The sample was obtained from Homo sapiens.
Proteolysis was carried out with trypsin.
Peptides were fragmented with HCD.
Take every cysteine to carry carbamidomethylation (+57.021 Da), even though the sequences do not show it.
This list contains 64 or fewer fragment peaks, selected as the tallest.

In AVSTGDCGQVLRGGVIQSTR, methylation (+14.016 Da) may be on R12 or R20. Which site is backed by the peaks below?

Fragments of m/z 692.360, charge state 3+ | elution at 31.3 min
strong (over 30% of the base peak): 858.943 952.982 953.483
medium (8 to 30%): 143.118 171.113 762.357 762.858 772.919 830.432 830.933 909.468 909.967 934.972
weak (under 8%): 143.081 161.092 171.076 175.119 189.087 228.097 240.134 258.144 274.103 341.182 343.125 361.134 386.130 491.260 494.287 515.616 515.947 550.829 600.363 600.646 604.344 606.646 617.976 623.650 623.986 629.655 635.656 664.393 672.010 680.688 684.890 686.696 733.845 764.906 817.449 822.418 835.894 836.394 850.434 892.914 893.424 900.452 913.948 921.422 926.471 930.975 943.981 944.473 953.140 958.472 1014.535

The modified residue is R12: AVSTGDCGQVLR[Methyl]GGVIQSTR. R12 fits y1 at 175.119, y5 at 604.344 and y8 at 817.449; the alternative, R20, fails to.

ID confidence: 99%
Assigned peaks: a2 143.118, internal-ST-CO 161.092, internal-ST-H2O 171.076, b2 171.113, y1 175.119, internal-ST 189.087, b3-H2O 240.134, b3 258.144, internal-TGD 274.103, b4-H2O 341.182, internal-STGD 361.134, y4 491.260, y9²⁺ 494.287, y10²⁺ 550.829, y11²⁺ 600.363, y5 604.344, y17³⁺ 606.646, y18³⁺ 635.656, y12²⁺ 664.393, y14²⁺ 772.919, y8 817.449, y15²⁺ 830.432, y15²⁺ isotope 830.933, y16-NH3²⁺ 850.434, y16²⁺ 858.943, b18²⁺ 900.452, y17²⁺ 909.468, y17²⁺ isotope 909.967, y18-H2O²⁺ 943.981, y18-NH3²⁺ 944.473, y18²⁺ 952.982, y18²⁺ isotope 953.483